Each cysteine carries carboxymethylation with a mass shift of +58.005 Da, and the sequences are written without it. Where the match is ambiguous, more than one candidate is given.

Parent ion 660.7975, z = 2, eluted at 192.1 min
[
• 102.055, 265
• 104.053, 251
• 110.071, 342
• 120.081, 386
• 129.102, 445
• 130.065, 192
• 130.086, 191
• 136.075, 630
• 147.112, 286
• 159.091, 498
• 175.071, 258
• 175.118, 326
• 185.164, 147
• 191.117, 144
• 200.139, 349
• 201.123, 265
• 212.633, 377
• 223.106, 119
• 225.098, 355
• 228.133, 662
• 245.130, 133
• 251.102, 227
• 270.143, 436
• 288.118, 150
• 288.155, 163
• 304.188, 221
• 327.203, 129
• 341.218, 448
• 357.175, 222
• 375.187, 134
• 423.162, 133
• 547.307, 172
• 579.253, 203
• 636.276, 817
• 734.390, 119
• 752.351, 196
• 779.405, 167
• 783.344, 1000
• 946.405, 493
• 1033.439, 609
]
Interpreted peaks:
  175.118 y1
  423.162 y3
  579.253 y5
  636.276 y6
  783.344 y7
  946.405 y8
  1033.439 y9
  175.071 b2
  288.155 b3
  375.187 b4
  270.143 b3-H2O
  357.175 b4-H2O
  201.123 internal SL
  223.106 internal SY-CO
  251.102 internal SY
  120.081 Imm-F
  136.075 Imm-Y
Matches:
- SSLSYFGGVCSR (prob. 99%)
PTMs: only the fixed ones
Elemental formula: C56H85N15O20S
Monoisotopic mass: 1319.5816 Da
Order taken from the database: G8-V9, C10-S11

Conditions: Organisms in this study: Callithrix jacchus and Mus musculus. Postsynaptic density purified by differential and sucrose gradient centrifugation; reduction, carboxymethylation, desalting, trypsin digestion; nano-LC C18 250 min gradient on Q Exactive HF-X, positive mode, top-10 data-dependent acquisition, label-free quantification. Conditions of this sample: health: normal; time: adult; extract: postsynaptic density fraction. The proteins had been digested by trypsin. Spectra from Q Exactive HF-X, fragmentation method HCD.